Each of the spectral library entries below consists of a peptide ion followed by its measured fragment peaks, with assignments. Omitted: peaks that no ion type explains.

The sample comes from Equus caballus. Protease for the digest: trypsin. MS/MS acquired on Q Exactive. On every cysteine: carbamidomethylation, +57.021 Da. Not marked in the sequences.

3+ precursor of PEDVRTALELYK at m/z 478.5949
{102.0556, 128} [immonium E]  {129.1026, 446} [y1-H2O]  {130.0866, 435} [y1-NH3]  {136.0760, 999} [immonium Y]  {147.1130, 388} [y1]
{199.1082, 127} [a2]  {227.1028, 53} [b2]  {243.1342, 46} [internal LE]  {310.1765, 161} [y2]  {342.1299, 61} [b3]
{385.1957, 77} [b7++]  {441.7387, 75} [b8++]  {506.2600, 58} [b9++]  {546.8260, 139} [y9++]  {668.8610, 63} [y11++]
{769.3842, 52} [b7]  {983.5109, 47} [a9]  {1011.5117, 162} [b9]
Confidence: 0.99

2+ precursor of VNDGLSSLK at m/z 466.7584
{129.1026, 999} [y1-H2O]  {130.0866, 499} [y1-NH3]  {147.1131, 627} [y1]  {186.1239, 137} [a2]  {197.0923, 256} [b2-NH3]
{214.1187, 177} [b2]  {258.1447, 146} [internal GLS]  {260.1974, 291} [y2]  {287.0992, 143} [internal NDG]  {347.2302, 297} [y3]
{434.2615, 502} [y4]  {604.3680, 280} [y6]  {719.3953, 479} [y7]  {816.4114, 224} [y8-NH3]  {833.4383, 480} [y8]
Confidence: 0.99